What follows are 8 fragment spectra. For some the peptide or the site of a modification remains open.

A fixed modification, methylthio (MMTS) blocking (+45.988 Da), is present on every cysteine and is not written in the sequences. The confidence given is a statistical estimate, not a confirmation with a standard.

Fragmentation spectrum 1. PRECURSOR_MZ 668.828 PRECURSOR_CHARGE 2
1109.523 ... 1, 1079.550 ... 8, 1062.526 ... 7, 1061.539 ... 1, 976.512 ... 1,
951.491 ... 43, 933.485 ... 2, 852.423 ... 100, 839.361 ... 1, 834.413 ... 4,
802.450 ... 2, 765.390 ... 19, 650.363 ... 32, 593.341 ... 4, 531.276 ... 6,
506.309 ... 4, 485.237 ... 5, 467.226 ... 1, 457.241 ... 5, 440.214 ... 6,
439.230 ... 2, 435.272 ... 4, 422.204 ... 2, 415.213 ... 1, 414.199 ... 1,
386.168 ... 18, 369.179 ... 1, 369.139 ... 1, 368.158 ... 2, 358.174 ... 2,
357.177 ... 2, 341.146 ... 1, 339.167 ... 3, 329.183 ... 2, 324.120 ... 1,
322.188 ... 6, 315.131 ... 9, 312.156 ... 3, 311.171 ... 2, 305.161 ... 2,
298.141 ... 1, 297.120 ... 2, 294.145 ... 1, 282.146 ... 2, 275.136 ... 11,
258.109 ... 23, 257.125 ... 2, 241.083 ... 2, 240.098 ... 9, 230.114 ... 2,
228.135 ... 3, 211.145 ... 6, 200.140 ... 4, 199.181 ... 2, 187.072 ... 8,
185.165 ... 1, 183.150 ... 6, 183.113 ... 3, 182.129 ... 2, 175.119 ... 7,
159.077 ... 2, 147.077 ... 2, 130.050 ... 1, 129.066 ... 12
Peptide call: AGQ(deam)QVSDGSALFR, probability 90%
Mods: deamidation on Q3
Formula: C56H89N17O21
Bond coverage: 11 of 12
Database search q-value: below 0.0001
Order taken from the database: A1-G2
Peak annotations:
b2	129.066
internal SA	159.077
y1	175.119
internal GQ(deam)	187.072
internal QV-28	200.140
internal QV	228.135
a3	230.114
b3-18	240.098
b3-17	241.083
b3	258.109
y2-17	305.161
internal GQ(deam)Q	315.131
y2	322.188
internal GSAL	329.183
internal Q(deam)QV	357.177
a4	358.174
b4-18	368.158
b4-17	369.139
b4	386.168
internal GQ(deam)QV	414.199
y3	435.272
a5	457.241
b5-18	467.226
b5	485.237
y4	506.309
y10-18^2+	531.276
y5	593.341
y6	650.363
y7	765.390
y8-18	834.413
y8	852.423
y9-18	933.485
y9	951.491
y10-18	1061.539
y10-17	1062.526
y10	1079.550

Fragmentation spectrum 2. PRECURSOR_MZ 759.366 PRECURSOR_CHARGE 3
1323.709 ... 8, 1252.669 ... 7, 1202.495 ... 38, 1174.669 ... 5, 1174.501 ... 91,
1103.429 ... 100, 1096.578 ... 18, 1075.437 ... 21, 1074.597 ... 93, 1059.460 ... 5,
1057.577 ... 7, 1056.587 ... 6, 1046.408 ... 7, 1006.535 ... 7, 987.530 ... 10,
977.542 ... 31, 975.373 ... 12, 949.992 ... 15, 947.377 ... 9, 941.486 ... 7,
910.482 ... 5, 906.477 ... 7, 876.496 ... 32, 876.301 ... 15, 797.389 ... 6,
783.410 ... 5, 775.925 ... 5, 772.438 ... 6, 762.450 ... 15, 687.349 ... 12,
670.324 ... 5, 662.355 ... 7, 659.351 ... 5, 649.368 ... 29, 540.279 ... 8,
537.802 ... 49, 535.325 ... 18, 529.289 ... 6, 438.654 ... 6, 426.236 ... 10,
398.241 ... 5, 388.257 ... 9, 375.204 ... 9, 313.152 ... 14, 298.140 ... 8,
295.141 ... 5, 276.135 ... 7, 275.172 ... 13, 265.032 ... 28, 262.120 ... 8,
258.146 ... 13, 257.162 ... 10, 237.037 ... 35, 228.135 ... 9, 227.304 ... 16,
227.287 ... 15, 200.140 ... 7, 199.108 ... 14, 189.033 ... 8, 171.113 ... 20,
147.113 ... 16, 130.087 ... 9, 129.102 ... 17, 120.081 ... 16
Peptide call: unknown

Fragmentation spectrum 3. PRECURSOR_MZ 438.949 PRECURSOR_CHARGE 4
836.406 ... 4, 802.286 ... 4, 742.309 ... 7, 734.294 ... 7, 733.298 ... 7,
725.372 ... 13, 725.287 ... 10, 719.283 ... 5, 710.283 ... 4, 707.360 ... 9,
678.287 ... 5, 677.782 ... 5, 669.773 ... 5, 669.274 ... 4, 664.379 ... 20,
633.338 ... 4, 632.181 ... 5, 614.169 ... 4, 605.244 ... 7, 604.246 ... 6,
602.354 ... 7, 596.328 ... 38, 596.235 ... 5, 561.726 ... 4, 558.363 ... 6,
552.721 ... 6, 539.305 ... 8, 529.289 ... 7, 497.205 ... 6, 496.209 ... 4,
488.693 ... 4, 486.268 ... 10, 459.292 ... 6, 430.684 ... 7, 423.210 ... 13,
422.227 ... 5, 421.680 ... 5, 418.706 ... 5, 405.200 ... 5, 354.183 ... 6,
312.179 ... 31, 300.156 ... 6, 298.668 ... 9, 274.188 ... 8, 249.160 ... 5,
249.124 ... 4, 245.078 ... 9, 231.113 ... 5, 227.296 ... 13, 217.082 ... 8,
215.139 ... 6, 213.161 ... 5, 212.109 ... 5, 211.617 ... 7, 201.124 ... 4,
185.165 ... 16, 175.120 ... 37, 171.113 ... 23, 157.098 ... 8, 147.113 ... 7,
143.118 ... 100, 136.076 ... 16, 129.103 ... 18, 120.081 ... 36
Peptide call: VGIEFSEDEEGVQHR + a sodium ion in place of a proton (+21.982 Da) (site open), probability 90%
Peak annotations:
imm(F)	120.081
a2	129.103
internal GI-28	143.118
b2	157.098
internal GI	171.113
y1	175.120
y3-17^2+	212.109
internal SE	217.082
y5^2+	298.668
internal GIE	300.156
y2	312.179
y6-18^2+	354.183
y7-18^2+	418.706
y3-18	422.227
y3-17	423.210
y8^2+	496.209
y4	539.305
y5	596.328
y10^2+	604.246
y11-17^2+	669.274
y11-17^2+ isotope	669.773
y11^2+	677.782
y11^2+ isotope	678.287
y6-18	707.360
y6	725.372
y12-18^2+	733.298
y12^2+	742.309
y7-18	836.406

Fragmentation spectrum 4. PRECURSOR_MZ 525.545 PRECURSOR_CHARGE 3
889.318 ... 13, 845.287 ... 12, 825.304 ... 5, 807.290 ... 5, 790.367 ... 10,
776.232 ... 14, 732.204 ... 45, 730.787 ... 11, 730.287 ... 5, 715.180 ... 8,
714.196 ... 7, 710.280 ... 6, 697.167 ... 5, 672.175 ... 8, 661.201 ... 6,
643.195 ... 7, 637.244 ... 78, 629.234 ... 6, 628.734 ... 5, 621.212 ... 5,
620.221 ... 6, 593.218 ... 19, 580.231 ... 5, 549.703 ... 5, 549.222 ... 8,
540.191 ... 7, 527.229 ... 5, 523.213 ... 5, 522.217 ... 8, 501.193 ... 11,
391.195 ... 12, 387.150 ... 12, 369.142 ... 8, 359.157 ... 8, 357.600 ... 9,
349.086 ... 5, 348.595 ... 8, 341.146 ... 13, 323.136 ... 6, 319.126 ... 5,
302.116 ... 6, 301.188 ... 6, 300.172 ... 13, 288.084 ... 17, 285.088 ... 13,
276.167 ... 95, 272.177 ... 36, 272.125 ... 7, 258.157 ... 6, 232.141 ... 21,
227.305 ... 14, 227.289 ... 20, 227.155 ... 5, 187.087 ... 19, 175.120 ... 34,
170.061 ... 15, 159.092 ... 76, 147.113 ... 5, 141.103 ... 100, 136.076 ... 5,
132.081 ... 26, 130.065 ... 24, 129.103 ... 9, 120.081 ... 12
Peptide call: LWDDGVIDPCDTR with an aluminium ion in place of three protons (+23.958 Da) (unlocalised), probability 90%
Peak annotations:
imm(W)	159.092
y1	175.120
y2-18	258.157
internal DGV	272.125
a2	272.177
y2	276.167
internal DDG	288.084
b2	300.172
internal WD	302.116
y5^2+	319.126
internal DDGV	387.150
y3	391.195
y9^2+	523.213
y4	540.191
y5-17	620.221
y11-18^2+	629.234
y5	637.244
y6	776.232
y7	889.318

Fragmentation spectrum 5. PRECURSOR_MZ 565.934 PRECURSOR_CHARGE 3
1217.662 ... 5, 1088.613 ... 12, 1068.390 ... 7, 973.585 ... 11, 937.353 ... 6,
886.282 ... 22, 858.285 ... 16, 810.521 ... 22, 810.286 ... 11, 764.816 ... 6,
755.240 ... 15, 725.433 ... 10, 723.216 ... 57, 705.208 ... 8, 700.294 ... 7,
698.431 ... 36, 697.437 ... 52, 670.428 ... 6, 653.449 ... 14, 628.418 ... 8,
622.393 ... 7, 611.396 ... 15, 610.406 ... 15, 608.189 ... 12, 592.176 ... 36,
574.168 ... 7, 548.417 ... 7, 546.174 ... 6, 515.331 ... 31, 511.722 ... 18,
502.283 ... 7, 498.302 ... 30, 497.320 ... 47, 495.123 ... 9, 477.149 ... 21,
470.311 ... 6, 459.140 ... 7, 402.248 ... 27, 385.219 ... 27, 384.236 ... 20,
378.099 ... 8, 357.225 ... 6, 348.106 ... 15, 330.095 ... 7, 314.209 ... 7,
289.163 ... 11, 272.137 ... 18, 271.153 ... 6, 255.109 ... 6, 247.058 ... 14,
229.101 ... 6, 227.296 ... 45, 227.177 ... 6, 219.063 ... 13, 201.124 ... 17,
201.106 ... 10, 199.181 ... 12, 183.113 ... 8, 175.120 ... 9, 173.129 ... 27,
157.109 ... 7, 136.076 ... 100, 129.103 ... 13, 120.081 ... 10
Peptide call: MPCTEDYLS(-h2o)LILNR, probability 80% or something else, probability 20%
Peak annotations:
imm(Y)	136.076
y1-18	157.109
y1	175.120
internal LS(-h2o)	183.113
internal LI-28	199.181
a2	201.106
internal PC-28	219.063
internal LI	227.177
b2	229.101
internal PC	247.058
y2-18	271.153
y2-17	272.137
y2	289.163
internal PCT-18	330.095
internal PCT	348.106
b3	378.099
y3-18	384.236
y3-17	385.219
y3	402.248
internal PCTE	477.149
internal CTED	495.123
y4-18	497.320
y4-17	498.302
y4	515.331
internal PCTED	592.176
b5	608.189
y5-17	611.396
y5	628.418
y6	697.437
b6-18	705.208
b6	723.216
internal PCTEDY	755.240
y7	810.521
a7	858.285
b7	886.282
y8	973.585
b9	1068.390
y9	1088.613
y10	1217.662

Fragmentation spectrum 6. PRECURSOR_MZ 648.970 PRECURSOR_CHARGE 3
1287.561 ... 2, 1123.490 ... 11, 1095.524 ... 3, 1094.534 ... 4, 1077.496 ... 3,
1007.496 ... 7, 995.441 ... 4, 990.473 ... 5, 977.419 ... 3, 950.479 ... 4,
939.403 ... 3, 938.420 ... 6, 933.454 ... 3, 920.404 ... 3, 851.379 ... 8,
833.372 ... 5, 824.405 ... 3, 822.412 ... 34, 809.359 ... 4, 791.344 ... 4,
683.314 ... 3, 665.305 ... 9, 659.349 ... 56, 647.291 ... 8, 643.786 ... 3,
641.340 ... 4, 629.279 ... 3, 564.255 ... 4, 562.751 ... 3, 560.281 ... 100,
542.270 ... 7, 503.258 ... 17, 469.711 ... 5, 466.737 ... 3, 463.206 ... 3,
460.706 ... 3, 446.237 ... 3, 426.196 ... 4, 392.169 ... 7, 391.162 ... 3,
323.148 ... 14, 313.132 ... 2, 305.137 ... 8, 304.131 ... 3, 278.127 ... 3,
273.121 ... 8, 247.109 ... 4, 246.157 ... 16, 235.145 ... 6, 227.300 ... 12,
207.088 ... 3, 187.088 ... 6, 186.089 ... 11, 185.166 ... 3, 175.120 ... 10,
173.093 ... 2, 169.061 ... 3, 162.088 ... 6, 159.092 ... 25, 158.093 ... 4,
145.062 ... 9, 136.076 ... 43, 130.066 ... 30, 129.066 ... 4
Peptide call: NAHS(-h2o)ATTWSGQYVGGAEAR, probability 55% or NAHSAT(-h2o)TWSGQYVGGAEAR, probability 20% or NAHSATT(-h2o)WSGQYVGGAEAR, probability 15%
The doubt is over which residue is modified.
Peak annotations (first sequence):
internal GA	129.066
imm(Y)	136.076
internal SG	145.062
a2	158.093
imm(W)	159.092
b2-17	169.061
internal AT	173.093
y1	175.120
b2	186.089
internal HS(-h2o)	207.088
y2	246.157
internal SGQ	273.121
internal AHS(-h2o)	278.127
b3-18	305.137
b3	323.148
b4	392.169
b8^2+	426.196
y4	446.237
b9-18^2+	460.706
b5	463.206
y9-18^2+	466.737
b9^2+	469.711
y5	503.258
y6-18	542.270
y6	560.281
b6	564.255
y7-18	641.340
b12^2+	643.786
b7-18	647.291
y7	659.349
b7	665.305
y8	822.412
b8-18	833.372
b8	851.379
b9-18	920.404
y9-17	933.454
b9	938.420
y9	950.479
b10-18	977.419
y10-17	990.473
b10	995.441
y10	1007.496
y11-17	1077.496
y11	1094.534
b11	1123.490

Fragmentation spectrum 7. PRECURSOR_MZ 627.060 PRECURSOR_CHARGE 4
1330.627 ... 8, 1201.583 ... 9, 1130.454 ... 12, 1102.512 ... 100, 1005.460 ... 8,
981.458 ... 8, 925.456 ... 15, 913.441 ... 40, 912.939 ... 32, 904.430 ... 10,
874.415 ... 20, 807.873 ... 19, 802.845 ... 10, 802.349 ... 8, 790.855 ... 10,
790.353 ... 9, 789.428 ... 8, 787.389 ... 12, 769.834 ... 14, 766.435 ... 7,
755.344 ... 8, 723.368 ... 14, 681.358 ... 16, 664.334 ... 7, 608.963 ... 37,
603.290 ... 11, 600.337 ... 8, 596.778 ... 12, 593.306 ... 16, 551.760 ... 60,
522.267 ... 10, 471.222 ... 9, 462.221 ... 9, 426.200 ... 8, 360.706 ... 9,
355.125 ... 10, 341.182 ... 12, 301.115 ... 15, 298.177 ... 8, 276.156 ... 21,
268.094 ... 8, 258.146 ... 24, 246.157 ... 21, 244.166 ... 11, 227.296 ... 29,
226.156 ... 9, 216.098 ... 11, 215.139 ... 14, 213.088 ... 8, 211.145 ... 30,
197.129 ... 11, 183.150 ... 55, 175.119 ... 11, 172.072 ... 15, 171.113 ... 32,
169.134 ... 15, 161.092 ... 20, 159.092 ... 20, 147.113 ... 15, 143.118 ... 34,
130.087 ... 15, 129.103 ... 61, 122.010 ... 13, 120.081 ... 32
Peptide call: VANGEPLPLSQS(-h2o)EVPMSGHAFEAR, probability 40% or VANGEPLPLS(-h2o)QSEVPMSGHAFEAR, probability 40% or VANGEPLPLSQSE(-h2o)VPMSGHAFEAR, probability 10%
The doubt is over which residue is modified.
Peak annotations (first sequence):
imm(F)	120.081
a2	143.118
internal VP-28	169.134
b2	171.113
internal NG	172.072
y1	175.119
internal PL-28	183.150
internal VP	197.129
internal PL	211.145
internal SQ	216.098
y2	246.157
internal PLS	298.177
internal NGE	301.115
internal QS(-h2o)EV	426.200
b5	471.222
y4	522.267
y10^2+	551.760
y5	593.306
y17^3+	608.963
b7-17	664.334
b7	681.358
y14-18^2+	755.344
y7	787.389
y15^2+	807.873
y8	874.415
y17-17^2+	904.430
y17^2+	912.939
y17^2+ isotope	913.441
y9	1005.460
y10	1102.512
y11	1201.583
y12	1330.627

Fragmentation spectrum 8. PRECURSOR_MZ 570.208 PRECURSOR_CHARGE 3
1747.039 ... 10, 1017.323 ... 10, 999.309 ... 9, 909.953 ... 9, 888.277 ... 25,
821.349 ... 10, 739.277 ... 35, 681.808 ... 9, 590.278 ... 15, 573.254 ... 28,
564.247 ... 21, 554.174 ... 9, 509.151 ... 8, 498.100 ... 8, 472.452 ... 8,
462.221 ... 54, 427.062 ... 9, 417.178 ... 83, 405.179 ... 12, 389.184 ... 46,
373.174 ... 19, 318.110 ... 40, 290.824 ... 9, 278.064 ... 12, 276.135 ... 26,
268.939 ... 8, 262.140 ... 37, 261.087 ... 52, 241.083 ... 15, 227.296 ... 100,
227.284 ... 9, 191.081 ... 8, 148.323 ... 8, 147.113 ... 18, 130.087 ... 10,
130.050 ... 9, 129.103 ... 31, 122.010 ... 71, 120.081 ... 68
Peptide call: YN(-nh3)GVFQECCQAEDK, probability 75% or something else, probability 25%
Peak annotations:
imm(F)	120.081
y1-18	129.103
y1-17	130.087
y1	147.113
b2	261.087
y2	262.140
internal FQ	276.135
internal CQ	278.064
b3	318.110
y3-18	373.174
a4	389.184
internal FQE	405.179
b4	417.178
internal CCQ	427.062
y4	462.221
internal CCQA	498.100
internal FQEC	554.174
b5	564.247
y5-17	573.254
y5	590.278
y6	739.277
b7	821.349
y7	888.277
y8-18	999.309
y8	1017.323

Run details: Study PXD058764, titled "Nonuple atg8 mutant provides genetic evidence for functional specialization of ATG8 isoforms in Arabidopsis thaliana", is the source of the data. Material from Arabidopsis thaliana was analysed. The sample: strain: Col-0; material: seedlings, 7-day-old; extract: streptavidin pull-down of biotinylated proteins, on-bead trypsin digest. Proteolysis: trypsin. Data were collected with HCD fragmentation on Orbitrap Exploris 480.